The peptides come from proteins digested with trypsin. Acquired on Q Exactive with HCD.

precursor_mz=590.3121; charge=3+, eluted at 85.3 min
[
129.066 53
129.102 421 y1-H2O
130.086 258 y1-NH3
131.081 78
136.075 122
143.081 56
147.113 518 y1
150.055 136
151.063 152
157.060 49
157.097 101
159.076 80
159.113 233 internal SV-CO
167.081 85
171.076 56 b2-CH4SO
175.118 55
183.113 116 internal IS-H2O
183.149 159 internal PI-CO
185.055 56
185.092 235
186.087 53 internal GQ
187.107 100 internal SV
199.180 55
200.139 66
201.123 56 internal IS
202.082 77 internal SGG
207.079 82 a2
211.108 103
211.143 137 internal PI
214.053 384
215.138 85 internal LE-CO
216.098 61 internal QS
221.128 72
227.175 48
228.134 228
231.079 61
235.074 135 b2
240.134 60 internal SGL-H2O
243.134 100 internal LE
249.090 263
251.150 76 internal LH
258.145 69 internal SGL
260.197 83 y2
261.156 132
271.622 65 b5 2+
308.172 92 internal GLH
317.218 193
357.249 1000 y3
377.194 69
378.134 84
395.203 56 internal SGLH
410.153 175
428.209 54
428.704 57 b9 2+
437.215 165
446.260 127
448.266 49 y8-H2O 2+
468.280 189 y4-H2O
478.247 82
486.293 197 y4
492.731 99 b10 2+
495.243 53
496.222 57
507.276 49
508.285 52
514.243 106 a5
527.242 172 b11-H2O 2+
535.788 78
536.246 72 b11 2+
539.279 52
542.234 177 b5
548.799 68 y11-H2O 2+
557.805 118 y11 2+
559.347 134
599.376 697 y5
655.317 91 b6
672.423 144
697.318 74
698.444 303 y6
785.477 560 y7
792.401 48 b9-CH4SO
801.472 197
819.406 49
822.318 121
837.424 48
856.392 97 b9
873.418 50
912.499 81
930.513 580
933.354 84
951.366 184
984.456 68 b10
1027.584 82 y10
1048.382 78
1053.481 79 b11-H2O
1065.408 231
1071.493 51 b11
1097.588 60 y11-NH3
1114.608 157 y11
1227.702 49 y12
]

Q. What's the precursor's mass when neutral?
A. With 1.00728 as the proton mass, (m/z − 1.00728) × 3 = 1767.914 Da.

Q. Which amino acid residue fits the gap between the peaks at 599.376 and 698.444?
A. It works out to 99.068, which fits valine (V) (residue mass 99.068).

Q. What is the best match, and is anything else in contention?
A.
1. M[Oxidation]SGLHISGGQSVLEPIK: almost certain, 99%